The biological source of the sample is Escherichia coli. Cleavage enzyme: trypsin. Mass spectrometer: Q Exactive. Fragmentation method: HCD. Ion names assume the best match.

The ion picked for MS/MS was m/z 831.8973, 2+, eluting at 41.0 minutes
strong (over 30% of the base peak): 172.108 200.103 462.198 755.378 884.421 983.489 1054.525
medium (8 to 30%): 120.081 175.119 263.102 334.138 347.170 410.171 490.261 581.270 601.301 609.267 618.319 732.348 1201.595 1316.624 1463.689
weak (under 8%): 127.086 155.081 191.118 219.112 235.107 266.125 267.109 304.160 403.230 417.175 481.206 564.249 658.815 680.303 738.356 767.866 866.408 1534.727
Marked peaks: y1 (175.119); y2 (304.160); y3 (403.230); y4 (490.261); y5 (618.319); y6 (755.378); y7 (884.421); y8 (983.489); y9 (1054.525); y10 (1201.595); y10(2+) (601.301); y11 (1316.624); y11(2+) (658.815); y12 (1463.689); y12(2+) (732.348); y13 (1534.727); y13(2+) (767.866); b2 (200.103); b3 (347.170); b4 (462.198); b5 (609.267); b6 (680.303); y6-NH3 (738.356); y7-H2O (866.408); a2 (172.108); a5 (581.270); int(AF-CO) (191.118); int(AF) (219.112); int(FD-CO) (235.107); int(FD) (263.102); int(HQ) (266.125); int(EH) (267.109); int(AFD) (334.138); int(FDF) (410.171); int(AFDF) (481.206); Imm-F (120.081)
Candidates, best first:
  (cam)-AAFDFAVEHQSVER 0.90
Modifications: carbamidomethylation on the N-terminus | Formula: C73H107N21O24 | Theoretical neutral mass: 1661.7798 Da | Precursor error: +0.2 ppm | Intensity explained: 98% | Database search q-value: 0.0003 | Protein match: ATP synthase subunit delta (atpH, P0ABA5) | Location: 14-27 | Protein's organism: Escherichia coli | Observed mass: 1661.780 Da | Order taken from the database: none